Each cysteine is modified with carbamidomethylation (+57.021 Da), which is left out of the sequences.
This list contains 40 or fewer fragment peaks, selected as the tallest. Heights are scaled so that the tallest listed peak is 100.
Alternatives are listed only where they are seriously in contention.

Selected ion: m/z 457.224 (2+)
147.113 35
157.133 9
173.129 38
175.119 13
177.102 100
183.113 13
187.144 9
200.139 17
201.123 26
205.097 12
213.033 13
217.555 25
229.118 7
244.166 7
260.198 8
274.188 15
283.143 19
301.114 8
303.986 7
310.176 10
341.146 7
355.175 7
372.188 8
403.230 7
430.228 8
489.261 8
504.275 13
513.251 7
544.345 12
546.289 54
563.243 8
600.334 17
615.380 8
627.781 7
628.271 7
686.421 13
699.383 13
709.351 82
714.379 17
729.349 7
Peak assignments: 147.113 = y1, 546.289 = y5, 709.351 = y6, 355.175 = y6 2+, 205.097 = b2, 177.102 = a2, 301.114 = internal GEN
Candidate peptides:
1. GFYGENVK: very high
Formula: C42H60N10O13
Monoisotopic mass: 912.4341 Da
Matched intensity: 43%
Bonds covered: 3 of 7
Protein: Aldehyde dehydrogenase family 3 member A2 (ALDH3A2, A0A3Q1LJ52)
Observed mass: 912.433 Da
Residues whose order the peaks leave open: G1-F2, G4-V7

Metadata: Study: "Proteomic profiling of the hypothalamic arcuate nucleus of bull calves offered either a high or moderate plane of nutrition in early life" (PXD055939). Taxon: Bos taurus. Conditions of this sample: material: hypothalamic arcuate nucleus. Digestion: trypsin. MS/MS on Q Exactive HF, fragmentation by HCD.